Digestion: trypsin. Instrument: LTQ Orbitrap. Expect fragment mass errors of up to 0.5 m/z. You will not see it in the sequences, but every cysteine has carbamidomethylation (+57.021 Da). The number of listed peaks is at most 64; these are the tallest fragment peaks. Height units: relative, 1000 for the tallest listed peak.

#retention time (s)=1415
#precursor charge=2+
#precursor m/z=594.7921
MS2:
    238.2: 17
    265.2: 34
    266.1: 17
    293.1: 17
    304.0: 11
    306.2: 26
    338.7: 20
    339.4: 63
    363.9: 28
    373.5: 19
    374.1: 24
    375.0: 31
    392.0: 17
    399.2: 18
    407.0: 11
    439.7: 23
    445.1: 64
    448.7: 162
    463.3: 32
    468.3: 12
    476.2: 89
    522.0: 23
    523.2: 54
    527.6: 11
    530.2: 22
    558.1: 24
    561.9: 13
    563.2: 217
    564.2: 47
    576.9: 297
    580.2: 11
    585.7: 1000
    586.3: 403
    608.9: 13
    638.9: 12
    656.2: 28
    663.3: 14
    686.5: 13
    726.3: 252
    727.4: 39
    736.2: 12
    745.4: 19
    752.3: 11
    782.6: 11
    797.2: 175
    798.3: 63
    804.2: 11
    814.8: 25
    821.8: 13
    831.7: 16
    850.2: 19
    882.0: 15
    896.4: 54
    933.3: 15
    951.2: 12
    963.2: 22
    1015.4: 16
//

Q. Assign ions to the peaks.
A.
y3	339.4
y4	476.2
y5	563.2
y6	726.3
y7	797.2
y8	896.4
y8(2+)	448.7
y9(2+)	530.2
b4	463.3
b3-H2O	374.1
b4-H2O	445.1
a2	265.2
parent-H2O(2+)	585.7
y5 M+1	564.2
y6 M+1	727.4
y7 M+1	798.3

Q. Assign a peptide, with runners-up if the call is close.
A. EYVAYSHTGR[+6.0201]
Match confidence: 99%

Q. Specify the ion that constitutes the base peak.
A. Peak at m/z 585.7, assigned parent-H2O(2+): the whole peptide after loss of water.